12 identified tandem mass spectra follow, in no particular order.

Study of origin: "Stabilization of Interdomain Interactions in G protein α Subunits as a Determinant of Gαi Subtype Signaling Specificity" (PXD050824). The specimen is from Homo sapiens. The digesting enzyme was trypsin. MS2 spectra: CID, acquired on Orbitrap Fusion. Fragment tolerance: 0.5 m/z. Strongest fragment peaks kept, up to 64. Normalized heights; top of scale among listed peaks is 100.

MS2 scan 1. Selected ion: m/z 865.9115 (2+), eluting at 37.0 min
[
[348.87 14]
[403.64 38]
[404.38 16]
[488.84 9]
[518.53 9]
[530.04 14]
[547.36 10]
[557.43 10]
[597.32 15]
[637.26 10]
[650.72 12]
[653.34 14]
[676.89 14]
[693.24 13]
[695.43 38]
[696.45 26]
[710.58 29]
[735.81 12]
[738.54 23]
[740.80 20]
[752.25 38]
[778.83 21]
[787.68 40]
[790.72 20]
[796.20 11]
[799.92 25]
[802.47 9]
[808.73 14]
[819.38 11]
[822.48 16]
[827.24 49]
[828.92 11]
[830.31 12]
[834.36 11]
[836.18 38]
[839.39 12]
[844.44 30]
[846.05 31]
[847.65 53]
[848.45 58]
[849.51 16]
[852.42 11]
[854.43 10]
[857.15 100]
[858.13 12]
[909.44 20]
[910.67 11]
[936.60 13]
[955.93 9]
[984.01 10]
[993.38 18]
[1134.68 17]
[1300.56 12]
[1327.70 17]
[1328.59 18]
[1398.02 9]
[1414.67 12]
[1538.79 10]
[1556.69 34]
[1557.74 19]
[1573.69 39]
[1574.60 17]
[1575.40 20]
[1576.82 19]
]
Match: [TMT6plex]-SSGGGYGGGPAGGHGGNR, 0.99
Error: +0.1 ppm; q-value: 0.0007; Source protein: ATP-dependent DNA/RNA helicase DHX36 (DHX36, Q9H2U1); Species: Homo sapiens
Identified fragments:
597.32 y6+
822.48 y9+
936.60 y11+
993.38 y12+
1327.70 y16+
1414.67 y17+
404.38 b2+
518.53 b4+
738.54 b6+
852.42 b8+
909.44 b9+
1134.68 b12+
1328.59 b14+
1556.69 b17+
637.26 y7-NH3+
557.43 b5-H2O+
834.36 b8-H2O+
1538.79 b17-H2O+
547.36 a5+
857.15 parent-H2O++
1557.74 b17+ isotope

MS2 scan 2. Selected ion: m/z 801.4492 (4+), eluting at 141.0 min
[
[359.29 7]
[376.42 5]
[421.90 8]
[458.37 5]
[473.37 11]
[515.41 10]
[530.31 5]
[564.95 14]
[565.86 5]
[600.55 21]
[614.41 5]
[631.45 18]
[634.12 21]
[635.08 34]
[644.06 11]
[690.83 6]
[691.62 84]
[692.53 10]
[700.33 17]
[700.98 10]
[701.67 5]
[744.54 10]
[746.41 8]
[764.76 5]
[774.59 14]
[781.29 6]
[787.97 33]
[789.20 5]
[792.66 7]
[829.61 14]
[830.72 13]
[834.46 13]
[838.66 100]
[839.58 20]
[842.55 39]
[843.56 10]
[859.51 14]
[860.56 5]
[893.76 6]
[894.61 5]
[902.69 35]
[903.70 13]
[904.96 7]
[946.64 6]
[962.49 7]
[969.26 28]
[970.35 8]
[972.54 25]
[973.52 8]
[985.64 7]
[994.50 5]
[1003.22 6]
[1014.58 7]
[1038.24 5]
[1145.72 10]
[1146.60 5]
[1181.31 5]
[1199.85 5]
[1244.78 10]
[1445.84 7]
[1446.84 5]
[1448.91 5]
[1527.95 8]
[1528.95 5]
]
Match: [TMT6plex]-ASTVLSQIVASIQPPQSPPETPQSGPK[TMT6plex], 0.90
Error: +0.8 ppm; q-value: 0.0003; Source protein: Inactive tyrosine-protein kinase PEAK1 (PEAK1, Q9H792); Species: Homo sapiens
Identified fragments:
376.42 y1+
473.37 y2+
530.31 y3+
842.55 y6+
421.90 y6++
634.12 y10++
838.66 y14++
902.69 y15++
1038.24 y18++
701.67 b5+
515.41 b8++
564.95 b9++
1199.85 b10+
644.06 b11++
1527.95 b13+
764.76 b13++
969.26 b17++
1181.31 b21++
359.29 y1-NH3+
829.61 y14-H2O++
600.55 b10++ or y4-NH3+
843.56 y6+ isotope
1528.95 b13+ isotope

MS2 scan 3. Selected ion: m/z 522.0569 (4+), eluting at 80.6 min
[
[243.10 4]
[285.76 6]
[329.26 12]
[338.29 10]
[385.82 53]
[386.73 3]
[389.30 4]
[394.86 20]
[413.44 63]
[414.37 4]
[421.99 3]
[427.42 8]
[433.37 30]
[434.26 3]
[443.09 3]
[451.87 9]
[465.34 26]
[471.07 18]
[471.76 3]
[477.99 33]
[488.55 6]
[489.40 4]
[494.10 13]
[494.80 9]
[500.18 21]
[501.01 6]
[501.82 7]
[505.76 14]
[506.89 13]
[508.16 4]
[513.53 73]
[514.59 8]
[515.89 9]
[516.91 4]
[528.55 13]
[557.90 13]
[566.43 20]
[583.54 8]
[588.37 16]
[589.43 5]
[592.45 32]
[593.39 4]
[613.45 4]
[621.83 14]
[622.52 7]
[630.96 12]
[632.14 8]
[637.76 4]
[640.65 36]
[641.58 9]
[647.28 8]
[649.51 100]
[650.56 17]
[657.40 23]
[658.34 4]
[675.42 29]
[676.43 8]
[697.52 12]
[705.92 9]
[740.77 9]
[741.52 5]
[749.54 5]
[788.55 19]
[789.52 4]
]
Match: [TMT6plex]-TASVSINQTEPPK[TMT6plex]VR, 0.99
Error: -0.5 ppm; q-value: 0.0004; Source protein: Ephrin type-A receptor 2 (EPHA2, P29317); Species: Homo sapiens
Identified fragments:
413.44 y5++
477.99 y6++
528.55 y7++
592.45 y8++
649.51 y9++
705.92 y10++
749.54 y11++
500.18 y11+++
588.37 b4+
675.42 b5+
788.55 b6+
451.87 b7++
515.89 b8++
566.43 b9++
630.96 b10++
613.45 y3-H2O+
657.40 b5-H2O+
589.43 b4+ isotope
658.34 b5-H2O+ isotope
676.43 b5+ isotope
789.52 b6+ isotope

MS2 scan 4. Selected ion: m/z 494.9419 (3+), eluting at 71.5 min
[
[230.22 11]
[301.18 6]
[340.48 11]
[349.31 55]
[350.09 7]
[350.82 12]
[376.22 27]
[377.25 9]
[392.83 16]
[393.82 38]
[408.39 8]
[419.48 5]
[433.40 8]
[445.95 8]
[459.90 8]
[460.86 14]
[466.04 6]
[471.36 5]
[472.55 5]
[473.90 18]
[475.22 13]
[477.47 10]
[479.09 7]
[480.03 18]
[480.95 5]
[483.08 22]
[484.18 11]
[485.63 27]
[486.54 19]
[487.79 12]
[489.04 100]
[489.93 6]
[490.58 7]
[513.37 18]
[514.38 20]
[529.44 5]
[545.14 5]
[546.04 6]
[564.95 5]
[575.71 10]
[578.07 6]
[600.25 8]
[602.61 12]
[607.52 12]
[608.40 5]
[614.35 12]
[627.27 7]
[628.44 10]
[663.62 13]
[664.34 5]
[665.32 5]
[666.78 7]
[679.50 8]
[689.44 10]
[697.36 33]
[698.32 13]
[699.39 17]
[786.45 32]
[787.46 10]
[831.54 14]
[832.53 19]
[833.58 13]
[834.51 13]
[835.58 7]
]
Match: [TMT6plex]-STPLASPSPSPGR, 0.90
Error: -0.2 ppm; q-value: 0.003; Source protein: Protein ELYS (AHCTF1, Q8WYP5); Species: Homo sapiens
Identified fragments:
513.37 y5+
600.25 y6+
697.36 y7+
349.31 y7++
392.83 y8++
628.44 b4+
699.39 b5+
786.45 b6+
393.82 b6++
489.04 parent-H2O+++
698.32 y7+ isotope
787.46 b6+ isotope

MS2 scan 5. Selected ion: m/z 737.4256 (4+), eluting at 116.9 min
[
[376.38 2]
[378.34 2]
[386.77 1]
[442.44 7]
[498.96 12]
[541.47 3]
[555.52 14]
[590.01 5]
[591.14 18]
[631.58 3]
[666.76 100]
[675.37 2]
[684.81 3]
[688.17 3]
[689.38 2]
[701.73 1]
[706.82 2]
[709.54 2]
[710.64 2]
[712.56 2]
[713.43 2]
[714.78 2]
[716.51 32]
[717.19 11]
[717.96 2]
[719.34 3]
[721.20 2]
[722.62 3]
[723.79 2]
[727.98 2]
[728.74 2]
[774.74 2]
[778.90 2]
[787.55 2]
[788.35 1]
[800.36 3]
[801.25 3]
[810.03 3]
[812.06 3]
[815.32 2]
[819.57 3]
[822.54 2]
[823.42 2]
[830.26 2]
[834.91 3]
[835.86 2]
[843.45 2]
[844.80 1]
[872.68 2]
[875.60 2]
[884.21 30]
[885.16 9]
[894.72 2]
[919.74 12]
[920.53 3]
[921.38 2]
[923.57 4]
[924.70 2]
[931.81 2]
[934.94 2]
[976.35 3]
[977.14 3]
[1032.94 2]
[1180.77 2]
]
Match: [TMT6plex]-TSSIHQLIAPASYSPIQPHSLIK[TMT6plex], 0.99
Error: -0.4 ppm; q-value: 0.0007; Source protein: Polyhomeotic-like protein 3 (PHC3, Q8NDX5); Species: Homo sapiens
Identified fragments:
923.57 y6+
631.58 y9++
884.21 y14++
919.74 y15++
976.35 y16++
442.44 b6++
555.52 b8++
591.14 b9++
498.96 b7++ or y11-H2O+++
924.70 y6+ isotope

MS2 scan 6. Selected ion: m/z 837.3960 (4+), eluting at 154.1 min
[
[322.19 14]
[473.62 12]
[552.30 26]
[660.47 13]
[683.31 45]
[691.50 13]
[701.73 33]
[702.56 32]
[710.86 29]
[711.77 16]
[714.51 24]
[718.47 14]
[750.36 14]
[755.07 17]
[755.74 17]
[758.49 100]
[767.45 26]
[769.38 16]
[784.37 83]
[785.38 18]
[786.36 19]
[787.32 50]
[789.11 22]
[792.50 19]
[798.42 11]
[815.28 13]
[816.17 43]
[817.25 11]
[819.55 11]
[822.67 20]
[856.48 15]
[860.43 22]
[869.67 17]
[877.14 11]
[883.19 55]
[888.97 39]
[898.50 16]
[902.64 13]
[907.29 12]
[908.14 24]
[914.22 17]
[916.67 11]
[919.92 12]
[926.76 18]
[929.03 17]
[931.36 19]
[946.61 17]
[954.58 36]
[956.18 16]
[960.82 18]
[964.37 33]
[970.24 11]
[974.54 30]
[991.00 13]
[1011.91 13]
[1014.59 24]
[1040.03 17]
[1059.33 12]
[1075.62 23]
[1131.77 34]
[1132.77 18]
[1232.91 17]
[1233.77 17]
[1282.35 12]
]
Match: [TMT6plex]-M[Oxidation]DLIDLEDETIDAEVMNSLAVTMDDFR, 0.90
Error: +1.3 ppm; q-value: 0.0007; Source protein: Transitional endoplasmic reticulum ATPase (VCP, P55072); Species: Homo sapiens
Identified fragments:
322.19 y2+
552.30 y4+
683.31 y5+
784.37 y6+
954.58 y8+
964.37 y17++
1014.59 y18++
718.47 b4+
946.61 b6+
1075.62 b7+
860.43 b13++
974.54 b15++
1040.03 b16++
1232.91 b20++
1282.35 b21++
1131.77 b18-H2O++
785.38 y6+ isotope

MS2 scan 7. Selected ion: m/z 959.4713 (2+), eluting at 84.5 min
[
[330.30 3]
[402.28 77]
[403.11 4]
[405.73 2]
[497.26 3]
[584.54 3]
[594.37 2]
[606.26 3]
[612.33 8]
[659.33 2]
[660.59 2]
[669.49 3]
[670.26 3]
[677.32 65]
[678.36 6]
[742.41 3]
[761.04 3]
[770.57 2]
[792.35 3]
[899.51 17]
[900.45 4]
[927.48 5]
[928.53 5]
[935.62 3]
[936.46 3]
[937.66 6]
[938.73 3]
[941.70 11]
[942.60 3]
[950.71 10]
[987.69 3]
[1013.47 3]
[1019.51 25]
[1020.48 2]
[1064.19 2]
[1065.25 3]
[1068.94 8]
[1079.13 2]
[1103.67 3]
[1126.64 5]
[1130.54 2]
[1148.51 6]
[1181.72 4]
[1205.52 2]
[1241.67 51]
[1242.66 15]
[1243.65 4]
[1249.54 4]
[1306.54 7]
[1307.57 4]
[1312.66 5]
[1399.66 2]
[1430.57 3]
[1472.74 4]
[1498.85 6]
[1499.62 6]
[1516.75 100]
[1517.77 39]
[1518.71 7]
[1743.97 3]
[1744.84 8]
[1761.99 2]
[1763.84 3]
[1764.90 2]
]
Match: [TMT6plex]-GDPLGTEGGLDASNTER, 0.99
Error: +0.1 ppm; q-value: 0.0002; Source protein: Receptor-type tyrosine-protein phosphatase eta (PTPRJ, Q12913); Species: Homo sapiens
Identified fragments:
606.26 y5+
677.32 y6+
792.35 y7+
1019.51 y10+
1148.51 y11+
1249.54 y12+
1306.54 y13+
1516.75 y15+
402.28 b2+
612.33 b4+
669.49 b5+
770.57 b6+
899.51 b7+
1013.47 b9+
1126.64 b10+
1241.67 b11+
1312.66 b12+
1399.66 b13+
1743.97 b16+
659.33 y6-H2O+
1130.54 y11-H2O+
1498.85 y15-H2O+
594.37 b4-H2O+
742.41 a6+
928.53 a8+
950.71 parent-H2O++
403.11 b2+ isotope
678.36 y6+ isotope
900.45 b7+ isotope
1020.48 y10+ isotope
1242.66 b11+ isotope
1307.57 y13+ isotope
1517.77 y15+ isotope

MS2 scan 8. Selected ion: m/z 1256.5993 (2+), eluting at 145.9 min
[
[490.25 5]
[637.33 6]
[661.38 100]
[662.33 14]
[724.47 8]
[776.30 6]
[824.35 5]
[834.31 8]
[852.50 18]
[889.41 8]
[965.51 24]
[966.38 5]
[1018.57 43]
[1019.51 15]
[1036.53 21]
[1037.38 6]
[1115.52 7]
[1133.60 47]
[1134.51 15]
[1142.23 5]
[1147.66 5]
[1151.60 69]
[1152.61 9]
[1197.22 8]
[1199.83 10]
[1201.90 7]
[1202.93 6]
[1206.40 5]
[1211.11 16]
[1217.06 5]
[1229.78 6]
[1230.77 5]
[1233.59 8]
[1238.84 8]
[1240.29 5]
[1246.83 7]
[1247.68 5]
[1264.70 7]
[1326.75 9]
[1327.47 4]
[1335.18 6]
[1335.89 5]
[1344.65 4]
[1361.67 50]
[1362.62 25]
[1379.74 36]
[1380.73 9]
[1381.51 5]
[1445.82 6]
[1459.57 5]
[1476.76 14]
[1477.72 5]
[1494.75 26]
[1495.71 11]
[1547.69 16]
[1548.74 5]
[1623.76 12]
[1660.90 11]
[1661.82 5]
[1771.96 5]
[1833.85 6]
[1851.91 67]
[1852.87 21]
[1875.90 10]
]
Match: [TMT6plex]-EMFSQLADLDDELDGMGAIGR, 0.99
Error: +0.6 ppm; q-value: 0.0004; Source protein: Microtubule-actin cross-linking factor 1, isoforms 1/2/3/4/5 (MACF1, Q9UPN3); Species: Homo sapiens
Identified fragments:
661.38 y7+
776.30 y8+
889.41 y9+
1018.57 y10+
1133.60 y11+
1361.67 y13+
1547.69 y15+
1660.90 y16+
1875.90 y18+
490.25 b2+
637.33 b3+
724.47 b4+
852.50 b5+
965.51 b6+
1036.53 b7+
1151.60 b8+
1264.70 b9+
1379.74 b10+
1494.75 b11+
1623.76 b12+
1851.91 b14+
1115.52 y11-H2O+
1344.65 y13-NH3+
1771.96 y17-NH3+
834.31 b5-H2O+
1833.85 b14-H2O+
1476.76 y14+ or b11-H2O+
662.33 y7+ isotope
966.38 b6+ isotope
1037.38 b7+ isotope
1152.61 b8+ isotope
1362.62 y13+ isotope
1380.73 b10+ isotope
1495.71 b11+ isotope
1548.74 y15+ isotope
1661.82 y16+ isotope
1852.87 b14+ isotope

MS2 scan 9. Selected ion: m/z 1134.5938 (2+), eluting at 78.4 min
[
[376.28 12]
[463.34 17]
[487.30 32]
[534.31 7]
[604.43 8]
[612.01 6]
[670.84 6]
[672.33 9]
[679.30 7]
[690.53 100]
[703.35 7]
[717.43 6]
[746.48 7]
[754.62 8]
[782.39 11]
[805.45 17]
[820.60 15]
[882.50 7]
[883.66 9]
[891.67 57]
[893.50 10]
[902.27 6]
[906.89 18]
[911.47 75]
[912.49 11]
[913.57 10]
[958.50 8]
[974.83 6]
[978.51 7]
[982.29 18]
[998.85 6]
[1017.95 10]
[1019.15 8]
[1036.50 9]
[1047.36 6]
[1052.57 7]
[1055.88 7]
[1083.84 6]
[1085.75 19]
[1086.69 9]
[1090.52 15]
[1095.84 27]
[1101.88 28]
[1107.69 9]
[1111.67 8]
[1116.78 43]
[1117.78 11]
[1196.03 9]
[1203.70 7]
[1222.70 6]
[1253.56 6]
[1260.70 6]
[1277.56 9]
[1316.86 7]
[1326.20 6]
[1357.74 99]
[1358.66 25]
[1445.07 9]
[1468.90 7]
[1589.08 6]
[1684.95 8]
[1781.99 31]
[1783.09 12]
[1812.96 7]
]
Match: [TMT6plex]-EQPPTEPGPQSASEVEK[TMT6plex], 0.99
Error: +1.9 ppm; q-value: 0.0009; Source protein: Opioid growth factor receptor (OGFR, Q9NZT2); Species: Homo sapiens
Identified fragments:
376.28 y1+
604.43 y3+
820.60 y5+
978.51 y7+
1203.70 y9+
1260.70 y10+
1357.74 y11+
679.30 y11++
1684.95 y14+
1781.99 y15+
487.30 b2+
782.39 b5+
911.47 b6+
1468.90 y12-H2O+
893.50 b6-H2O+
891.67 y6+ or y15++
912.49 b6+ isotope
1358.66 y11+ isotope
1783.09 y15+ isotope

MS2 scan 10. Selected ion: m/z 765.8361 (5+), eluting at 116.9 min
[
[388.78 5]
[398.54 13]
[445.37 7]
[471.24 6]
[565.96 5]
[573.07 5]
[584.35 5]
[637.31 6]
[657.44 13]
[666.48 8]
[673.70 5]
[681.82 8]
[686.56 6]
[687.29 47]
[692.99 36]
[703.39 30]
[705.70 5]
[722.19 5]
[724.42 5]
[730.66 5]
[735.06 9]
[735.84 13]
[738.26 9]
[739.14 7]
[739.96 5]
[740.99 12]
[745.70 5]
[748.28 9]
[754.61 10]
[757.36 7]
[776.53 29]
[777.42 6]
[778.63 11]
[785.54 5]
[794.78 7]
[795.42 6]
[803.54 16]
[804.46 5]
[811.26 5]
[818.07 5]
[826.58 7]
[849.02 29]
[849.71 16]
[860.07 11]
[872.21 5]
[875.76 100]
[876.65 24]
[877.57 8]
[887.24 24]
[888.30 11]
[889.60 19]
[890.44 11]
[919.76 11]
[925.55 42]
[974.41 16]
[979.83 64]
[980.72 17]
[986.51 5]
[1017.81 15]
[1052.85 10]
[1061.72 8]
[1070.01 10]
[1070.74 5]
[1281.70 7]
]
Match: [TMT6plex]-ITSSSAIYDNPNLIK[TMT6plex]PIPVK[TMT6plex]PSENQQQR, 0.99
Error: +1.0 ppm; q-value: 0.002; Source protein: mRNA-decapping enzyme 1B (DCP1B, Q8IZD4); Species: Homo sapiens
Identified fragments:
986.51 y8+
722.19 y10++
875.76 y13++
703.39 y14+++
740.99 y15+++
778.63 y16+++
849.02 y18+++
887.24 y19+++
925.55 y20+++
1070.01 y24+++
776.53 b6+
1052.85 b8+
1281.70 b10+
803.54 b13++
860.07 b14++
889.60 b7+ or y7+
979.83 y21+++ or b21+++
777.42 b6+ isotope

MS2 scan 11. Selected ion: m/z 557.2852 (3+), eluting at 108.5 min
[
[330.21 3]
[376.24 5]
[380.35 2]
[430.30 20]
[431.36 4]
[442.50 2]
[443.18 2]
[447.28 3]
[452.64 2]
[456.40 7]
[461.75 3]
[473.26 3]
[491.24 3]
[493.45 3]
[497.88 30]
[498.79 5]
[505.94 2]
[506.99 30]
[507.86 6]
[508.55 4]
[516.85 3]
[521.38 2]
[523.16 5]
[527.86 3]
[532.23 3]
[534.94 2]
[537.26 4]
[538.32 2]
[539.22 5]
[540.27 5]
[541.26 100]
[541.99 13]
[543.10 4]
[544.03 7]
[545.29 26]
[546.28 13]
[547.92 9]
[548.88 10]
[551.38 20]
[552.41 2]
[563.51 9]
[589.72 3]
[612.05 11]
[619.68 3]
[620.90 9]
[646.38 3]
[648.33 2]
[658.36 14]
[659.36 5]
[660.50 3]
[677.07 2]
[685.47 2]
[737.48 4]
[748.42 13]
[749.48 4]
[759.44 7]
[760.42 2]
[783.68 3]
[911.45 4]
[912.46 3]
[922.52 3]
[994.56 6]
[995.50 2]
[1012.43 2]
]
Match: [TMT6plex]-NFEQYTLDPGTR, 0.99
Error: +1.6 ppm; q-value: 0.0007; Source protein: [F-actin]-monooxygenase MICAL2 (MICAL2, O94851); Species: Homo sapiens
Identified fragments:
430.30 y4+
545.29 y5+
658.36 y6+
759.44 y7+
380.35 y7++
922.52 y8+
461.75 y8++
491.24 b2+
748.42 b4+
911.45 b5+
1012.43 b6+
506.99 b6++
563.51 b7++
620.90 b8++
473.26 b2-H2O+
994.56 b6-H2O+
497.88 b6-H2O++
612.05 b8-H2O++
551.38 parent-H2O+++
431.36 y4+ isotope
659.36 y6+ isotope
749.48 b4+ isotope
760.42 y7+ isotope

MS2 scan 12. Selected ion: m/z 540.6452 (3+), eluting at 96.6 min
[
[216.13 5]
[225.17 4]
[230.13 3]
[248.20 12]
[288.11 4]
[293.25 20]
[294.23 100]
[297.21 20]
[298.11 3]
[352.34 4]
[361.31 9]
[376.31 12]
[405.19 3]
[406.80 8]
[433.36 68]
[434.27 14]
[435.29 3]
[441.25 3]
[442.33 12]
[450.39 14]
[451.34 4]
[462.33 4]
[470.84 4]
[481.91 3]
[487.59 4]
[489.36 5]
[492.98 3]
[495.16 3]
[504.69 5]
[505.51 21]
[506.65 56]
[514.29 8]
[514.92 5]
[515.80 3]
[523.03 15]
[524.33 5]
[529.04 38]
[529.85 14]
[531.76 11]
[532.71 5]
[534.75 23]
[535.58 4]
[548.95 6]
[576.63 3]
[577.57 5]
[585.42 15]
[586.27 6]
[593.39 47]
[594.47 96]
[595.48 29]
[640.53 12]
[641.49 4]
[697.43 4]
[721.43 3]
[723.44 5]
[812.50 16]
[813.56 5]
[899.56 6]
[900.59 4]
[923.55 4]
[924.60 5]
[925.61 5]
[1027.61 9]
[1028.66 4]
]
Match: [TMT6plex]-IVVVGDSQC[Carbamidomethyl]GK[TMT6plex], 0.99
Error: +1.2 ppm; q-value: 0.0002; Source protein: Rho-related GTP-binding protein RhoE (RND3, P61587); Species: Homo sapiens
Identified fragments:
376.31 y1+
433.36 y2+
593.39 y3+
297.21 y3++
721.43 y4+
361.31 y4++
923.55 y6+
462.33 y6++
442.33 b2+
640.53 b4+
697.43 b5+
812.50 b6+
406.80 b6++
899.56 b7+
450.39 b7++
1027.61 b8+
514.29 b8++
594.47 b9++
505.51 b8-H2O++
585.42 b9-H2O++
531.76 y8-NH3++ or y8-H2O++
534.75 parent-H2O+++
434.27 y2+ isotope
641.49 b4+ isotope
813.56 b6+ isotope
900.59 b7+ isotope
1028.66 b8+ isotope